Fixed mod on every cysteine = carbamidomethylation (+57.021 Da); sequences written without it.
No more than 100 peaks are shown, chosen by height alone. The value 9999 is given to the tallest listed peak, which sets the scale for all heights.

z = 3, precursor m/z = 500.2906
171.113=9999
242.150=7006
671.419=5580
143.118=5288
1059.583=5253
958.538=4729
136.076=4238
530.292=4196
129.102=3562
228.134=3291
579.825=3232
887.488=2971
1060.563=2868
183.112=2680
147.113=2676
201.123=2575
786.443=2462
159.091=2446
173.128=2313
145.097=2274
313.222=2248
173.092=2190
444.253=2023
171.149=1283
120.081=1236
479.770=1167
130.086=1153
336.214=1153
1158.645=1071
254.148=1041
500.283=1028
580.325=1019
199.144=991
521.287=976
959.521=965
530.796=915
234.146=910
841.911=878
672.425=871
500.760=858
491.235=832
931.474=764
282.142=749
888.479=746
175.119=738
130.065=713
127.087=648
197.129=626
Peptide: LGAVVTATDVRPATK (confident)
Modifications: none | Molecular formula: C65H115N19O21 | Explained intensity: 78% | Backbone bonds with an ion: 9 of 14 | Protein match: NAD(P) transhydrogenase subunit alpha part 1 (CCNA_03414, A0A0H3CC88)
Assigned peaks:
b2: 171.113
b3: 242.150
y6: 671.419
a2: 143.118
y10: 1059.583
y9: 958.538
y10(2+): 530.292
y1-18: 129.102
internal GAV: 228.134
y11(2+): 579.825
y8: 887.488
internal VT-18: 183.112
y1: 147.113
internal VT: 201.123
y7: 786.443
internal VT-28: 173.128
internal TA-28: 145.097
internal TA: 173.092
y8(2+): 444.253
internal VV-28: 171.149
y9(2+): 479.770
y1-17: 130.086
y6(2+): 336.214
y11: 1158.645
y11(2+) M+1: 580.325
internal VV: 199.144
y10-18(2+): 521.287
y10(2+) M+1: 530.796
y6 M+1: 672.425

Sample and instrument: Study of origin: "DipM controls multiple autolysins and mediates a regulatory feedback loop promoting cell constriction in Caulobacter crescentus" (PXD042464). Sample source (organism): Caulobacter vibrioides. Conditions of this sample: strain: NA1000 derivative; material: cells; extract: anti-FLAG co-immunoprecipitation after formaldehyde crosslinking. Cleavage enzyme: trypsin. Fragmentation by HCD; spectra measured on Q Exactive Plus.